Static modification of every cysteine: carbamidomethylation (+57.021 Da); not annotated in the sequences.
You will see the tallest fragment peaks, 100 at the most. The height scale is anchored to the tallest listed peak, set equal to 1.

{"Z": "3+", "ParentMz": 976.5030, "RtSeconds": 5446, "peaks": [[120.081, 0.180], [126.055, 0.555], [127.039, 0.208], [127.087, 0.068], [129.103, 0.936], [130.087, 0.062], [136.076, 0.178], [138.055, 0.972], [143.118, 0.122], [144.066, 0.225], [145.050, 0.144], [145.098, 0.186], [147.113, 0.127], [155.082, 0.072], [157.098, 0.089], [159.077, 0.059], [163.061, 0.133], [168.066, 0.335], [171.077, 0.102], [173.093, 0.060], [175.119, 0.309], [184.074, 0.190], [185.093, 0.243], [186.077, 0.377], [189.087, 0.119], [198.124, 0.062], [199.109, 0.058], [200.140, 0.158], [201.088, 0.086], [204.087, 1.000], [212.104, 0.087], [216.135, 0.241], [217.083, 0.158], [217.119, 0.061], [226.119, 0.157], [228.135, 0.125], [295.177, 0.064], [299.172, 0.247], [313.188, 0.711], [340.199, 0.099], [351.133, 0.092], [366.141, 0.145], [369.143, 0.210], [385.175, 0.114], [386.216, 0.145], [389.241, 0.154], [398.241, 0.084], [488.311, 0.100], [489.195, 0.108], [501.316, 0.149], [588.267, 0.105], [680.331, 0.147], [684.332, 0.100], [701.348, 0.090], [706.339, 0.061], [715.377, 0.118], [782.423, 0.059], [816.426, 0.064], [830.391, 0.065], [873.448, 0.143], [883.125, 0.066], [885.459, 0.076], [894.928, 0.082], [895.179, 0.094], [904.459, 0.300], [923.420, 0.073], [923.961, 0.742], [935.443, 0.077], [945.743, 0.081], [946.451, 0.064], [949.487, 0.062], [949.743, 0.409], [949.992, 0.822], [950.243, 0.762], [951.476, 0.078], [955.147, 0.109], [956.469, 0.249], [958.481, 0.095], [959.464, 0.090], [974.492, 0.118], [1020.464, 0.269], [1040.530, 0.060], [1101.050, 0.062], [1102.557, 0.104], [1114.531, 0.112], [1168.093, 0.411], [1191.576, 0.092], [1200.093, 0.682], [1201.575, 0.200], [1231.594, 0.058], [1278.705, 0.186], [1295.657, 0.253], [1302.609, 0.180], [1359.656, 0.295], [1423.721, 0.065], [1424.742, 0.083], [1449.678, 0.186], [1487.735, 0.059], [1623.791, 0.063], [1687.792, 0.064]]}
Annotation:
mz,ion
1200.09,y22++
1168.09,y22-CH4SO++
175.12,y1+
904.46,y25+++
1359.66,y12+
1020.46,y9+
1295.66,y12-CH4SO+
956.47,y9-CH4SO+
217.08,b2+
501.32,y5+
680.33,y12++
189.09,a2+
955.15,precursor-CH4SO+++
1191.58,y22-NH3++
951.48,y17++
1423.72,y13-CH4SO+
1687.79,y15+
1623.79,y15-CH4SO+
1101.05,y20++
Shortlist:
  SEPSKPTADITIAEQPNKPCM[+15.9949]DLGGVR [90%]
Calculated monoisotopic mass: 2926.4165 Da
Error: +24.1 ppm
Explained intensity: 20%

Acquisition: Sampled organism(s): Bombyx mori. Conditions of this sample: extract: HILIC glycopeptide enrichment, trypsin in-solution digest. Digested with trypsin. Fragment spectra were generated by HCD and measured on Q Exactive HF.